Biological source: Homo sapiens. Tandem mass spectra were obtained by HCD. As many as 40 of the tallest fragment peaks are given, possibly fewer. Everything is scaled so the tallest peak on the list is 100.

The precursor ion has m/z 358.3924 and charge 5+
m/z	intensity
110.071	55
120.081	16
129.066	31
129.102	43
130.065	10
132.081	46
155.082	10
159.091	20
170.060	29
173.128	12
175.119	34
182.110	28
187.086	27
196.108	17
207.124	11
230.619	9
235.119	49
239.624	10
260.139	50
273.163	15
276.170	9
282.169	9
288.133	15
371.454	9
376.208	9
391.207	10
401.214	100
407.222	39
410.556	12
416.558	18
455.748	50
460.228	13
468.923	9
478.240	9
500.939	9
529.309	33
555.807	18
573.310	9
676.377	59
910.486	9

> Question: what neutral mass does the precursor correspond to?
The neutral mass is 1786.926 Da, from (m/z − 1.00728) × 5.

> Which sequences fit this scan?
TWPGVHSLPHFKPER
Assignment confidence: very high, 99%

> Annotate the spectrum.
110.07	immonium H
120.08	immonium F
155.08	internal PG
159.09	immonium W
175.12	y1
207.12	internal PH-CO
235.12	internal PH
260.14	a2
276.17	internal FK
288.13	b2
391.21	internal PGVH
401.21	y3
407.22	y6(2+)
416.56	y10(3+)
455.75	y7(2+)
478.24	internal PGVHS
500.94	y13(3+)
529.31	y4
555.81	y9(2+)
676.38	y5
910.49	y7

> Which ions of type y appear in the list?
y1, y3, y4, y5, y6, y7, y9, y10 and y13.

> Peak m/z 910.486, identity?
m/z 910.486, ion y7, the last 7 residues (PHFKPER), charge 1+.

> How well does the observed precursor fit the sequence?
Theoretical m/z = 358.3926, thus error = -0.6 ppm.